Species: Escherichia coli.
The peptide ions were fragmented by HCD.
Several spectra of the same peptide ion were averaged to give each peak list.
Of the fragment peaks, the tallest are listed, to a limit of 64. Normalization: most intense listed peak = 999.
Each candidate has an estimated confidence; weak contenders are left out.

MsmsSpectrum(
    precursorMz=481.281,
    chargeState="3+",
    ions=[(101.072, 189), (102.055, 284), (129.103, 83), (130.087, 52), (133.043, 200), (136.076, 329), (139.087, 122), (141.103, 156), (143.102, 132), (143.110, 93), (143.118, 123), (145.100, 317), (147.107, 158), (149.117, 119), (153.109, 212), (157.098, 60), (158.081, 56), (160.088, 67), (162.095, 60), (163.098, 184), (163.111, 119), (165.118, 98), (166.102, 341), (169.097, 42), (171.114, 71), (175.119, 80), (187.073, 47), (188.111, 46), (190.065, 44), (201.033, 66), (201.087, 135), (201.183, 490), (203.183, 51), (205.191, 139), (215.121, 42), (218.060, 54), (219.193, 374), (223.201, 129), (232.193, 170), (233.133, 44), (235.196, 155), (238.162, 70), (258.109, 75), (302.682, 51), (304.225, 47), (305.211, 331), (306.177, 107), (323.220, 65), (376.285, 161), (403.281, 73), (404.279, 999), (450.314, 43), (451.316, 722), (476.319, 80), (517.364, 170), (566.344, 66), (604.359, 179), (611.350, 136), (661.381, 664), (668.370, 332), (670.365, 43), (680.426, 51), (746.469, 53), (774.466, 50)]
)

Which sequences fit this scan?
[+304.2054]-VAEGLGC[+57.0215]K[+304.2054]
Chance of being right: 99%
Lower-ranked matches: n/a

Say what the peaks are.
451.316 [y1], 611.350 [y2], 306.177 [y2 2+], 668.370 [y3], 404.279 [b1], 604.359 [b3], 661.381 [b4], 774.466 [b5], 376.285 [a1], 746.469 [a5], 258.109 [internal-AEG], 102.055 [imm E], 133.043 [imm C(cam)], 305.211 [cleaved tag]

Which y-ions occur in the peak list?
y1, y2 and y3.